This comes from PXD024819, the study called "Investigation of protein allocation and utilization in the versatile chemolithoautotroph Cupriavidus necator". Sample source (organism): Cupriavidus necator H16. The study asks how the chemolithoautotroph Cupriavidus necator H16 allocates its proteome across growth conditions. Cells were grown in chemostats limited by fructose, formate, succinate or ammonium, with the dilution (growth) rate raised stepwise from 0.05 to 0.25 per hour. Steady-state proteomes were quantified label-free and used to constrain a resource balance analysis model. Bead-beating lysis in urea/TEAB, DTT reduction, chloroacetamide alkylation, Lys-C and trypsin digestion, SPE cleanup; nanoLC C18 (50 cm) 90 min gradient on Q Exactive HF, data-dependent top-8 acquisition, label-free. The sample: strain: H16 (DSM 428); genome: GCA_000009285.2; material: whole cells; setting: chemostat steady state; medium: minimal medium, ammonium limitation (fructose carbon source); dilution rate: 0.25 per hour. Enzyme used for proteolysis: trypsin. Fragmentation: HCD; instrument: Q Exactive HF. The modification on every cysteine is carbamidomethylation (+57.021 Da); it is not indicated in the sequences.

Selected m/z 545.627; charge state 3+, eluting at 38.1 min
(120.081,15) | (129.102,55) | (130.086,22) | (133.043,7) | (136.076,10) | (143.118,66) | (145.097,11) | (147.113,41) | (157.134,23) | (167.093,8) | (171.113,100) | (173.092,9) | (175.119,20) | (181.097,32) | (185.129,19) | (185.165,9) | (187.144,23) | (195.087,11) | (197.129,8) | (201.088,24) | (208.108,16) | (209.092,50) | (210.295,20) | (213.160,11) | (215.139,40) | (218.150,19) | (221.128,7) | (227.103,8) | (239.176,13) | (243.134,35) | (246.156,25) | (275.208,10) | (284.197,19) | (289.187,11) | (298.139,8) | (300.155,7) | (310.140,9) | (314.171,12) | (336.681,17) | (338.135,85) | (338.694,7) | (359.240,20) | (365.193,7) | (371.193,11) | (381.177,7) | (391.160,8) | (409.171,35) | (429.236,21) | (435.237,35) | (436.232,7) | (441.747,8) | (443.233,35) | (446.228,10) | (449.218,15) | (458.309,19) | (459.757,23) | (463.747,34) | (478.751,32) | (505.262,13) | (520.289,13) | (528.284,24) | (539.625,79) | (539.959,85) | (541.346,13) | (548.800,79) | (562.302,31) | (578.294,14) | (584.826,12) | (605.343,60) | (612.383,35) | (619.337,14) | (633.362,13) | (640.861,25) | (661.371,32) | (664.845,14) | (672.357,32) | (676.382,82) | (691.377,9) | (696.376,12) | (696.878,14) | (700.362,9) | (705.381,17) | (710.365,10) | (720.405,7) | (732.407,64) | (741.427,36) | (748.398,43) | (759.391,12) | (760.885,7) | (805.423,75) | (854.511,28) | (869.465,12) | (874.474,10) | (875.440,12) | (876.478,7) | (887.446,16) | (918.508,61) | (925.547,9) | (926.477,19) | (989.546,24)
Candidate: QPEALGLGHAVLCAAK
Conf.: secure
Modifications: only the fixed ones | Formula: C71H119N21O21S | Monoisotopic mass: 1633.8610 Da | Explained intensity: 53% | Cleavages seen: 14 of 15 | Protein: UTP--glucose-1-phosphate uridylyltransferase (galU, Q0K840) | Location: 106-121 | Organism: Cupriavidus necator | Measured neutral mass: 1633.859 Da | Residues the ladder does not order: Q1-P2
Ions assigned: 147.113 = y1 +K, 218.150 = y2 +A, 289.187 = y3 +A, 145.097 = y3++, 449.218 = y4 +C, 562.302 = y5 +L, 661.371 = y6 +V, 732.407 = y7 +A, 869.465 = y8 +H, 435.237 = y8++, 463.747 = y9++ +G, 520.289 = y10++ +L, 548.800 = y11++ +G, 605.343 = y12++ +L, 640.861 = y13++ +A, 705.381 = y14++ +E, 129.102 = y1-H2O, 130.086 = y1-NH3, 696.376 = y14-H2O++, 208.108 = b2-H2O, 209.092 = b2-NH3, 338.135 = b3-NH3, 409.171 = b4-NH3, 578.294 = b6-H2O, 691.377 = b7-H2O, 748.398 = b8-H2O, 443.233 = b9-H2O++, 478.751 = b10-H2O++, 528.284 = b11-H2O++, 584.826 = b12-H2O++, 664.845 = b13-H2O++, 700.362 = b14-H2O++, 539.625 = precursor-H2O+++, 157.134 = internal AL-CO, 167.093 = internal GH-CO, 173.092 = internal EA-CO, 185.129 = internal AL, 185.165 = internal VL-CO, 195.087 = internal GH, 201.088 = internal EA, 213.160 = internal VL, 227.103 = internal PE, 298.139 = internal PEA, 314.171 = internal EAL, 365.193 = internal GLGH, 371.193 = internal EALG, 133.043 = imm(C(cam)), 539.959 = precursor-H2O+++ isotope, 696.878 = y14-H2O++ isotope
Probably mixed in: VALEAM[+15.9949]VLAR (2+), giving 171.113 = b2, 175.119 = y1, 246.156 = y2, 284.197 = b3, 359.240 = y3, 458.309 = y4, 676.382 = y6, 805.423 = y7, 918.508 = y8, 989.546 = y9